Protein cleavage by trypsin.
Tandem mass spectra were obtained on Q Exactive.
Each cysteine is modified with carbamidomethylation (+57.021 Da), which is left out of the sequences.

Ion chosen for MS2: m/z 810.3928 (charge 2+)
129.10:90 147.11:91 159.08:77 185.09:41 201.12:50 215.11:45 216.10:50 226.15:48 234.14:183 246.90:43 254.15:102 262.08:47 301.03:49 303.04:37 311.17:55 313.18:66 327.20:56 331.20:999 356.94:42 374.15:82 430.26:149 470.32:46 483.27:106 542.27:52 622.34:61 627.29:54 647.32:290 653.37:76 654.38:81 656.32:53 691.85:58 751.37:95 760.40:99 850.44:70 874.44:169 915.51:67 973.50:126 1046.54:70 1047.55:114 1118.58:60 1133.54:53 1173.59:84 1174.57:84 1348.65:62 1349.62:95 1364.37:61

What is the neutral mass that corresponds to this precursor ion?
Computed: 1618.771 Da. Method: (m/z − 1.00728) × 2.

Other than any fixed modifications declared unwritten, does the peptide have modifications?
No, there is none to report.

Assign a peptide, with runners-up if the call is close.
GTIGGTCVNIGCVPSK [99%]

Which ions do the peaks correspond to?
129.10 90 y1-H2O
147.11 91 y1
159.08 77 b2
185.09 41 int PS
201.12 50 n/a
215.11 45 n/a
216.10 50 int GGT
226.15 48 n/a
234.14 183 y2
246.90 43 n/a
254.15 102 b3-H2O
262.08 47 int TC
301.03 49 n/a
303.04 37 n/a
311.17 55 b4-H2O
313.18 66 y3-H2O
327.20 56 int VNI
331.20 999 y3
356.94 42 n/a
374.15 82 int CVN
430.26 149 y4
470.32 46 n/a
483.27 106 n/a
542.27 52 n/a
622.34 61 n/a
627.29 54 n/a
647.32 290 y6
653.37 76 n/a
654.38 81 n/a
656.32 53 n/a
691.85 58 n/a
751.37 95 n/a
760.40 99 y7
850.44 70 n/a
874.44 169 y8
915.51 67 n/a
973.50 126 y9
1046.54 70 n/a
1047.55 114 n/a
1118.58 60 n/a
1133.54 53 y10
1173.59 84 n/a
1174.57 84 n/a
1348.65 62 n/a
1349.62 95 n/a
1364.37 61 n/a